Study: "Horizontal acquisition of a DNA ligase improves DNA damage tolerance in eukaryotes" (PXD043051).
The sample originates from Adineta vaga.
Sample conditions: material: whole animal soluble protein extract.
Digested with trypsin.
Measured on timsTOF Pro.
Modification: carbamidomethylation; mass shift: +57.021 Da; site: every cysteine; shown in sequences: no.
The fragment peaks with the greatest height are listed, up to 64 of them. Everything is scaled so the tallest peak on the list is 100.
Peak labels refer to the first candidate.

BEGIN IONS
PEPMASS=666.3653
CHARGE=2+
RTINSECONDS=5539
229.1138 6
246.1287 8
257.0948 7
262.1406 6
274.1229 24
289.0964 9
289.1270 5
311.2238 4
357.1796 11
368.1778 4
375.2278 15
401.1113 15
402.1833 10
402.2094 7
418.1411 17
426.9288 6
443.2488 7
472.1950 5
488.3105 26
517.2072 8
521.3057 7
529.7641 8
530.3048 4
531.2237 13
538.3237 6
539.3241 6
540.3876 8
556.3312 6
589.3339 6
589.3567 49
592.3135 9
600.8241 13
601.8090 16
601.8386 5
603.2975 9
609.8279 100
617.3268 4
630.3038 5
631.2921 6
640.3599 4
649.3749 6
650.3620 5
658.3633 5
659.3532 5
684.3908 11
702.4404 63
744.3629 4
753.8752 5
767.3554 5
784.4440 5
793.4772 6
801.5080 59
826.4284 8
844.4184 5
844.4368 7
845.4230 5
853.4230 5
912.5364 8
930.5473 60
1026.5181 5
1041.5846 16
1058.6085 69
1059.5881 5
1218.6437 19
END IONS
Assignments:
a_2 246.1287
y_2 262.1406
b_2 274.1229
internal CQ 289.0964
internal QEV 357.1796
y_3 375.2278
b_3 402.1833
internal CQE 418.1411
internal EVLT 443.2488
y_4 488.3105
internal CQEV 517.2072
b_4 531.2237
y_5 589.3567
y_10-H2O 2+ 600.8241
y_10 2+ 609.8279
b_5 630.3038
y_6 702.4404
y_7 801.5080
b_7-H2O 826.4284
b_7 844.4184
b_7 iso1 845.4230
y_8-H2O 912.5364
y_8 930.5473
y_9-NH3 1041.5846
y_9 1058.6085
y_10 1218.6437
Top candidate: ICQEVLTLLDK (almost certain, 99%)
Modifications: only the fixed ones; Molecular formula: C58H102N14O19S; Monoisotopic mass: 1330.7166 Da; Mass error: -0.4 ppm; Bonds covered: 9 of 10; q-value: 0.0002; Observed mass: 1330.716 Da; Peptide ends: one end was not made by the enzyme; Residues the ladder does not order: D10-K11